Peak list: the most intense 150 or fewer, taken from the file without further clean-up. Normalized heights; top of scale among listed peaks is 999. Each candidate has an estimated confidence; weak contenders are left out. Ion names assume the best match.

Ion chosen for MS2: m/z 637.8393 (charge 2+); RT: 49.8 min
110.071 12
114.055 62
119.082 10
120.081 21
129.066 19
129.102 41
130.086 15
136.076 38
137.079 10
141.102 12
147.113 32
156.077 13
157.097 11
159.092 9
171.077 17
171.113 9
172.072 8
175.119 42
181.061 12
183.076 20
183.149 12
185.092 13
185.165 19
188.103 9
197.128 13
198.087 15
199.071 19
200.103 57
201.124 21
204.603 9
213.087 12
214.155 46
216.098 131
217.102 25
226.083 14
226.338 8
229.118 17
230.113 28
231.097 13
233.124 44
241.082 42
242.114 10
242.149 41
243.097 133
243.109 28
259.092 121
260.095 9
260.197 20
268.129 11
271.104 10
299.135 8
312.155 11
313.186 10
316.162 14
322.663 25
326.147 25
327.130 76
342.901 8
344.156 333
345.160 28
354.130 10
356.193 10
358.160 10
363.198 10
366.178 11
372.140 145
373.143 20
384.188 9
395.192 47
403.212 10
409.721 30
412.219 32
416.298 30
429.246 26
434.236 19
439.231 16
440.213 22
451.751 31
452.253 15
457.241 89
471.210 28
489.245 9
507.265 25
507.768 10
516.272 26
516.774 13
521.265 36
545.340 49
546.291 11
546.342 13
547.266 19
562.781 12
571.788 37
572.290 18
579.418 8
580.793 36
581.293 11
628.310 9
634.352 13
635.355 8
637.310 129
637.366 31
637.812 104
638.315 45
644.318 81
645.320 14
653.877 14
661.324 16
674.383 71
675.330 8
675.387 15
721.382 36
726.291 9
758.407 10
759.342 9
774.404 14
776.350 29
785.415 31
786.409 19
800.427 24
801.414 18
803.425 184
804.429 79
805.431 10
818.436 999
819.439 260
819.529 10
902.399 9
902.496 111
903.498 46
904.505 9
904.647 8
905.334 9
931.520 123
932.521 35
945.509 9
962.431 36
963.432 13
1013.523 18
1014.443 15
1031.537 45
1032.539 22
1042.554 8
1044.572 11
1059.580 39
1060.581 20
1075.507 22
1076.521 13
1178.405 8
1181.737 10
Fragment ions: 175.119 [y1 +R] | 363.198 [y3 +ST] | 434.236 [y4 +A] | 521.265 [y5 +S] | 634.352 [y6 +L] | 721.382 [y7 +S] | 818.436 [y8 +P] | 409.721 [y8 2+] | 931.520 [y9 +L] | 1059.580 [y10 +Q] | 216.098 [b2 +TN] | 344.156 [b3 +Q] | 457.241 [b4 +L] | 800.427 [y8-H2O] | 801.414 [y8-NH3] | 1042.554 [y10-NH3] | 198.087 [b2-H2O] | 199.071 [b2-NH3] | 326.147 [b3-H2O] | 327.130 [b3-NH3] | 439.231 [b4-H2O] | 440.213 [b4-NH3] | 188.103 [a2] | 316.162 [a3] | 429.246 [a4] | 157.097 [int. PS-CO] | 185.092 [int. PS] | 201.124 [int. SL] | 214.155 [int. QL-CO] | 242.149 [int. QL] | 243.109 [int. NQ] | 356.193 [int. NQL] | 217.102 [b2 M+1] | 345.160 [b3 M+1] | 635.355 [y6 M+1] | 819.439 [y8 M+1] | 932.521 [y9 M+1] | 1060.581 [y10 M+1]
Proposed peptide: TNQLPSLSASTR [almost certain]
PTMs: none; Calculated monoisotopic mass: 1273.6626 Da; Matched intensity: 47%; Backbone bonds with an ion: 9 of 11; Organism: Phaffia rhodozyma; Measured neutral mass: 1273.664 Da; Residues whose order the peaks leave open: T1-N2, S10-T11

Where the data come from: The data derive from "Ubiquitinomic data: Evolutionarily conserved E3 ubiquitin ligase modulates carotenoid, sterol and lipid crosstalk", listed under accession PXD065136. The sample is from Phaffia rhodozyma. Recorded for this sample: strain: CBS 6938; genotype: wild type; material: cells; time: 12 h culture; extract: K-ε-GG ubiquitin remnant peptide enrichment. The peptides come from proteins digested with trypsin. MS instrument: Q Exactive HF-X | fragmentation: HCD.